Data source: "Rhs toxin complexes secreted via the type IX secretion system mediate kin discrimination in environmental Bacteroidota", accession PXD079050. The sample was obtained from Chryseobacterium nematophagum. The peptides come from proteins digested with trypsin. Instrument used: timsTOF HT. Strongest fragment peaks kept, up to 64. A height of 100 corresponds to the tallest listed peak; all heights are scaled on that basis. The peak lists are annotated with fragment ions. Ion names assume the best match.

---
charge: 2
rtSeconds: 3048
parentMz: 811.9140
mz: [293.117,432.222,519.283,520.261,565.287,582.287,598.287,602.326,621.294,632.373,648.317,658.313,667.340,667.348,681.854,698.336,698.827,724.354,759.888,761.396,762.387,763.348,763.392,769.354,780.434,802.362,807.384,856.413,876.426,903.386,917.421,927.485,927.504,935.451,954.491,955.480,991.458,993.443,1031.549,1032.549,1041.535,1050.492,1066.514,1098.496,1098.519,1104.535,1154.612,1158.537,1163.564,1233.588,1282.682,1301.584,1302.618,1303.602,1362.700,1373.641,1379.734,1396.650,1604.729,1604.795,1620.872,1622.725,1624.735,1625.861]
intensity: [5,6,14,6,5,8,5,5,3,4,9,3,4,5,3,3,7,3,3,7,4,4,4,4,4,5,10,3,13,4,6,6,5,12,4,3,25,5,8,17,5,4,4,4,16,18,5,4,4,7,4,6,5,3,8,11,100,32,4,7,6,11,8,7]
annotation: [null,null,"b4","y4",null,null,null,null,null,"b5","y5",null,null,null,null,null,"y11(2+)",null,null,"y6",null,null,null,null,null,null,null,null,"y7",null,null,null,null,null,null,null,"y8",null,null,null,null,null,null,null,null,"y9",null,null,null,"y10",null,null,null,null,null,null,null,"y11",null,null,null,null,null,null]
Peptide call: IIYQ[+0.9840]IDDIQDVMR
Confidence in the match: 99%
Modifications: deamidation on Q4
Calculated monoisotopic mass: 1621.8022 Da
Error: +7.0 ppm
Share of listed intensity explained: 26%
Backbone bonds with an ion: 8 of 12
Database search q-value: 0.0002
From protein: AsnC family transcriptional regulator (D1631_15395, A0A3M7TJD9)
Location: 121-133
Measured neutral mass: 1621.813 Da
Stretches of unproven order: D10-R13